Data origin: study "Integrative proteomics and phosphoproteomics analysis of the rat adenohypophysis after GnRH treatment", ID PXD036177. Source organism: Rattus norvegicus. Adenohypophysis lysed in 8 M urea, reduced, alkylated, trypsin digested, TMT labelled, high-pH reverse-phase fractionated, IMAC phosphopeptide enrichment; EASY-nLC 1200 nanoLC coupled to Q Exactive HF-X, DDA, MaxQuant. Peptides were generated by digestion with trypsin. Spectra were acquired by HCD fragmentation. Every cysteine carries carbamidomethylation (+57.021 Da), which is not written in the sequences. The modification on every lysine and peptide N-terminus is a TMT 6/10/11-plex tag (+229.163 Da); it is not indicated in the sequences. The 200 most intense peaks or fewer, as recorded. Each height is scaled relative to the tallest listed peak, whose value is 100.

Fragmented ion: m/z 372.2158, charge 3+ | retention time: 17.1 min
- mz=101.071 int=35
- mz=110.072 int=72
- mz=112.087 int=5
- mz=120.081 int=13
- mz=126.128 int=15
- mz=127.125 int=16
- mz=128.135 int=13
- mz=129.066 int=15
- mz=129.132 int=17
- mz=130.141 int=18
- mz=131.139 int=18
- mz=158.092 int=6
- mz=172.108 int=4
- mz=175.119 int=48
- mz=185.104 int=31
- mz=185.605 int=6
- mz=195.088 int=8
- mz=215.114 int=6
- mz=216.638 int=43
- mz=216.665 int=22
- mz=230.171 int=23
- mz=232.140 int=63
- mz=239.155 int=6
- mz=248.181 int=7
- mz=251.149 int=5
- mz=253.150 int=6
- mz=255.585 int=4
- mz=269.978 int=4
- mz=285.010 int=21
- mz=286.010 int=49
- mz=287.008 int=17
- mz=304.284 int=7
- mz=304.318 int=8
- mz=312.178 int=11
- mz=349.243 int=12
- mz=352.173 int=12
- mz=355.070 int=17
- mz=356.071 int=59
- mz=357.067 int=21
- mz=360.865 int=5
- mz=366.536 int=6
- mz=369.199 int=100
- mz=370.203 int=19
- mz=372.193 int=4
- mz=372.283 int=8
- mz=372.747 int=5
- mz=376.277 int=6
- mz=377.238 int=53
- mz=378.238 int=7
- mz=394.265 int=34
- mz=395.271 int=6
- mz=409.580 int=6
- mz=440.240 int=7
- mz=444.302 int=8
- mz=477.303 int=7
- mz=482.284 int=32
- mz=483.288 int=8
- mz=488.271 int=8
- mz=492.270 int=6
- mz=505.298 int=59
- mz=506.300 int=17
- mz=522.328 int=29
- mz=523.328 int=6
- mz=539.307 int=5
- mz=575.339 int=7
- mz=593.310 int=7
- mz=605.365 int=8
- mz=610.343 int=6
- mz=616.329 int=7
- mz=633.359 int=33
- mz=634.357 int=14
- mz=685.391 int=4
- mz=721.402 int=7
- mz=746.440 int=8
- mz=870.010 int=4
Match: FQQLHGR
Confidence in the match: very high
Molecular formula: C47[13C]4H80N15[15N]O12 | Calculated monoisotopic mass: 1113.6246 Da | Precursor error: +0.9 ppm | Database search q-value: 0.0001 | Observed mass: 1113.626 Da | Residues whose order the peaks leave open: none
Interpreted peaks: Imm-Q at 101.071 | Imm-H at 110.072 | Imm-R-NH3 at 112.087 | Imm-F at 120.081 | tag reporter at 126.128 | tag reporter at 127.125 | tag reporter at 128.135 | tag reporter at 129.132 | tag reporter at 130.141 | tag reporter at 131.139 | y1-NH3 at 158.092 | y1 at 175.119 | y3(2+) at 185.104 | y3(2+)+i at 185.605 | internal HG at 195.088 | y2-NH3 at 215.114 | tag ion at 230.171 | y2 at 232.140 | internal LH at 251.149 | a1 at 349.243 | y3-NH3 at 352.173 | precursor-NH3(3+) at 366.536 | y3 at 369.199 | y3+i at 370.203 | b1 at 377.238 | b1+i at 378.238 | a2 at 477.303 | y4 at 482.284 | y4+i at 483.288 | b2-NH3 at 488.271 | b2 at 505.298 | b2+i at 506.300 | y5-NH3 at 593.310 | a3 at 605.365 | y5 at 610.343 | b3-NH3 at 616.329 | b3 at 633.359 | b3+i at 634.357 | b4 at 746.440